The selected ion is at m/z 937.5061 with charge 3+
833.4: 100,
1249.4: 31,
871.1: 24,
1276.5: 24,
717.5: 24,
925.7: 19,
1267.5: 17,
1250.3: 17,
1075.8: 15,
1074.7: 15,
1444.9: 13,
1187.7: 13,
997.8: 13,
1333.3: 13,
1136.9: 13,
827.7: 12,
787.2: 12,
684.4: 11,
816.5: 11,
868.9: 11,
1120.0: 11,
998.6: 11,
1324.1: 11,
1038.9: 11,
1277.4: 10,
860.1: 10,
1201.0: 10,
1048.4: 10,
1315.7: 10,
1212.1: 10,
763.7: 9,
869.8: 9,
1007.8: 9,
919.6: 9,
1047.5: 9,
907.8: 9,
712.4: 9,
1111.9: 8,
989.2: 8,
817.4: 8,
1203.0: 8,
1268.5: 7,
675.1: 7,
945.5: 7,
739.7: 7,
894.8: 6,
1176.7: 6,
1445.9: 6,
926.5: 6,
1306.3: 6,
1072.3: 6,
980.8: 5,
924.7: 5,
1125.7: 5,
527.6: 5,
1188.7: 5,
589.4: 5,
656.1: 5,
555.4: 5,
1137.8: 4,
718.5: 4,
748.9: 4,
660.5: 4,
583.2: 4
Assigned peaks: y5+ = 589.4, y6+ = 660.5, b12-H2O++ = 675.1, y7+ = 717.5, y7+ isotope = 718.5, y14++ = 787.2, y8+ = 816.5, y8+ isotope = 817.4, y22+++ = 833.4, b15-H2O++ = 860.1, b15++ = 868.9, y23+++ = 871.1, y16++ = 907.8, b16-H2O++ = 924.7, y9+ = 945.5, b17-H2O++ = 989.2, y18++ = 1007.8, b18++ = 1047.5, y19++ = 1072.3, y10+ = 1074.7, b20++ = 1111.9, b10+ = 1125.7, y20++ = 1136.9, y11+ = 1187.7, y11+ isotope = 1188.7, y21++ = 1201.0, b22++ = 1212.1, y22++ = 1249.4, b23++ = 1276.5, y12+ = 1315.7, y13+ = 1444.9, y13+ isotope = 1445.9
Call: EALPKEEAEKLKEQLEEVGATVEIK
Estimated probability: 50%
Also possible: EALPKEEAEKLKEQLEEVGATVELK (50%)

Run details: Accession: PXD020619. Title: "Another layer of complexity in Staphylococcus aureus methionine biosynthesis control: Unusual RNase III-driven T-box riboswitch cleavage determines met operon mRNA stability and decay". The sample is from Staphylococcus aureus subsp. aureus str. Newman. The protease here was trypsin. MS2 resolution: low (0.5 m/z tolerance).